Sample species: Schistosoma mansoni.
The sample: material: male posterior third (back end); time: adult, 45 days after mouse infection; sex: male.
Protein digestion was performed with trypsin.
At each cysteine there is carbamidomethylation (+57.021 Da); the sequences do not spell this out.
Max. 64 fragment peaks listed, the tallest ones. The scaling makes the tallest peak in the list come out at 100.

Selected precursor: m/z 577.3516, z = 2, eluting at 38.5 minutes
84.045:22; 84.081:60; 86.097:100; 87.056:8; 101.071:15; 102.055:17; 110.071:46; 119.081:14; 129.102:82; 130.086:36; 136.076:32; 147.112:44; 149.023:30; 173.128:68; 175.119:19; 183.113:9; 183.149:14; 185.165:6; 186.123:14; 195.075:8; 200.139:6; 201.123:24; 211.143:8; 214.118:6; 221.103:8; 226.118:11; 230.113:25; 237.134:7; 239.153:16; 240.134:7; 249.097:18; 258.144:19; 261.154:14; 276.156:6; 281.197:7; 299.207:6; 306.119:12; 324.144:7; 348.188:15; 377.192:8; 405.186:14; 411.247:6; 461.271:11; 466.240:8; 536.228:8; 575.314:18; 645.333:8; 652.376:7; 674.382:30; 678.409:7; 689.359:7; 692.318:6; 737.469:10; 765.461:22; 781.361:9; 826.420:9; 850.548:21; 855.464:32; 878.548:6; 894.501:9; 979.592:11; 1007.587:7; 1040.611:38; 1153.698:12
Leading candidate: IPLRPTSIEK, high, 99%
Modified residues: none
Molecular formula: C52H92N14O15
Precursor mass error: +1.7 ppm
Cleavages seen: 5 of 9
Neutral mass: 1152.689 Da
Residues the ladder does not order: L3-S7
Ion assignments:
* 147.112 = y1
* 276.156 = y2
* 1040.611 = y9
* 211.143 = b2
* 765.461 = b7
* 878.548 = b8
* 1007.587 = b9
* 129.102 = y1-H2O
* 130.086 = y1-NH3
* 258.144 = y2-H2O
* 183.149 = a2
* 737.469 = a7
* 850.548 = a8
* 979.592 = a9
* 1153.698 = precursor
* 652.376 = internal PLRPTS
* 84.045 = imm E-H2O
* 84.081 = imm K-NH3
* 86.097 = imm L/I
* 102.055 = imm E
Likely interfering peptide: TQVHWEINK (2+), giving b2 230.113, y2 261.154, b4 466.240, y5 689.359, b6 781.361, y6 826.420